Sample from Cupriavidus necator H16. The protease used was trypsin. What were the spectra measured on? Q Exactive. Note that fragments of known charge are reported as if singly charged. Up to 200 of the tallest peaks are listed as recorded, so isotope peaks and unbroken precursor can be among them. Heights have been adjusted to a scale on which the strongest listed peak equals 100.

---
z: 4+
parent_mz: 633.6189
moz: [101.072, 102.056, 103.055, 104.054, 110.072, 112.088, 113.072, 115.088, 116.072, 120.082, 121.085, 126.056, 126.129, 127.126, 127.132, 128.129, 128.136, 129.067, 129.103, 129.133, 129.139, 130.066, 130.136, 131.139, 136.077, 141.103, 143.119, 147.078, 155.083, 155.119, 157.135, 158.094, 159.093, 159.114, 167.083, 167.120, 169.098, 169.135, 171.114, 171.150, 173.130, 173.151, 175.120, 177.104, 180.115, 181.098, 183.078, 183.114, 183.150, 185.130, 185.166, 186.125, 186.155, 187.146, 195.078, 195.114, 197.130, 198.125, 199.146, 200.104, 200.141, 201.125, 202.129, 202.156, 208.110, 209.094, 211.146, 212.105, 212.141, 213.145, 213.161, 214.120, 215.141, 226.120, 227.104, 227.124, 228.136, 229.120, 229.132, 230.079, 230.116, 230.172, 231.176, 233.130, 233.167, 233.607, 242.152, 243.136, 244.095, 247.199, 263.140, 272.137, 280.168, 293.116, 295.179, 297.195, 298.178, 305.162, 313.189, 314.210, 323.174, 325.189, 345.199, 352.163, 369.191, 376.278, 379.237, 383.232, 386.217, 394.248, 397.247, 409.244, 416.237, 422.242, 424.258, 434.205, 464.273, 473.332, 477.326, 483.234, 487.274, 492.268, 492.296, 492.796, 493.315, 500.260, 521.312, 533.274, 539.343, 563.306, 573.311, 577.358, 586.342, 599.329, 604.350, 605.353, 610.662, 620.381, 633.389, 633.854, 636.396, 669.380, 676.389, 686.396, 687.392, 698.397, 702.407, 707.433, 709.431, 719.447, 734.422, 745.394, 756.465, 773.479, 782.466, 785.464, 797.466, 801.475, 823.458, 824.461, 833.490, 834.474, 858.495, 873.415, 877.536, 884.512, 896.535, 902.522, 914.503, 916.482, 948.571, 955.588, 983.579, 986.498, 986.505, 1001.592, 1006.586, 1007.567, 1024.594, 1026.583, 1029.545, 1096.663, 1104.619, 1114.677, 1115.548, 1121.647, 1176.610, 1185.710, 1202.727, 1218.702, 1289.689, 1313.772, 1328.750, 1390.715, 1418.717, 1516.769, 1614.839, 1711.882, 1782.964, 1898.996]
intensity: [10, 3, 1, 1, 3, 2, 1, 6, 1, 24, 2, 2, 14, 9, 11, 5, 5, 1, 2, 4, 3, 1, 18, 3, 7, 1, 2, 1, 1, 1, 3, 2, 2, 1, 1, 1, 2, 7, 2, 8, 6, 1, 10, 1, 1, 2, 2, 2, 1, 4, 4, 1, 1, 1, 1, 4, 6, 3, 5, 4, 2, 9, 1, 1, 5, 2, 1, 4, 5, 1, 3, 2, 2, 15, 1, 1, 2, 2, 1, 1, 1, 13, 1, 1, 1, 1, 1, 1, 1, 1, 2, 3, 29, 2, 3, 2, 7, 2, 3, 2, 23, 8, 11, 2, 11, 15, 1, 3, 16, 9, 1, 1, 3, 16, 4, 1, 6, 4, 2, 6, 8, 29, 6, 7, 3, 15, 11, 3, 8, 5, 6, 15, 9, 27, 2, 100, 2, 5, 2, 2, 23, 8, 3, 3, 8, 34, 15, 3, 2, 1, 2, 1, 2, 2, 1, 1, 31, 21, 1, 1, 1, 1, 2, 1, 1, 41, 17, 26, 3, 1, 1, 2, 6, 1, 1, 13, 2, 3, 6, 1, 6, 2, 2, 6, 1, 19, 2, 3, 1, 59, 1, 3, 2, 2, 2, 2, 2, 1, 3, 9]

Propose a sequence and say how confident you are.
(tmt)-DFIPVTVIAQPPQVVVVNPNR (0.99)

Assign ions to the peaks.
101.072 Q immonium
112.088 R-NH3 immonium
120.082 F immonium
121.085 F immonium iso1
126.129 reporter ion
127.126 reporter ion
127.132 reporter ion
128.129 reporter ion
128.136 reporter ion
129.133 reporter ion
129.139 reporter ion
130.136 reporter ion
131.139 reporter ion
157.135 internal-IA-CO
158.094 y1-NH3
167.120 internal-PP-CO
169.135 internal-PV-CO
171.150 internal-VV-CO
173.130 internal-VT-CO
175.120 y1
183.114 internal-VT-H2O
183.150 internal-IP-CO
185.130 internal-IA
185.166 internal-VI-CO
186.125 internal-VN-CO
195.114 internal-PP
197.130 internal-PV
198.125 internal-QP-CO
199.146 internal-VV
200.104 internal-AQ
200.141 internal-QV-CO
201.125 internal-VT
202.129 internal-VT iso1
211.146 internal-IP
212.105 internal-NP
213.161 internal-VI
214.120 internal-VN
226.120 internal-QP
227.124 internal-QP iso1
228.136 internal-QV
230.172 tag ion
231.176 tag ion iso1
272.137 y2-NH3
280.168 internal-PVT-H2O
298.178 internal-PVT
313.189 internal-IAQ
314.210 internal-TVI
323.174 internal-QPP
325.189 internal-PQV
345.199 b1
369.191 y3-NH3
386.217 y3
397.247 internal-PVTV
422.242 internal-PPQV
424.258 internal-PQVV
464.273 a2
483.234 y4-NH3
492.268 b2
500.260 y4
521.312 internal-PPQVV
577.358 a3
599.329 y5
605.353 b3
620.381 internal-PPQVVV
698.397 y6
702.407 b4
773.479 a5
797.466 y7
801.475 b5
884.512 b6-H2O
896.535 y8
902.522 b6
983.579 b7-H2O
1001.592 b7
1007.567 y9-NH3
1024.594 y9
1096.663 b8-H2O
1104.619 y10-NH3
1114.677 b8
1121.647 y10
1185.710 b9
1218.702 y11
1313.772 b10

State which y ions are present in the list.
y1, y3, y4, y5, y6, y7, y8, y9, y10 and y11.

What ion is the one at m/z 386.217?
Ion: y3. m/z: 386.217. Corresponds to the last 3 residues (PNR), charge 1+.

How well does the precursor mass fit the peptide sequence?
The computed m/z is 633.6191; the error is therefore -0.4 ppm.

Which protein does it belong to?
Probable extra-cytoplasmic solute receptor (H16_A2980, Q0K7G5), residues 127 to 147.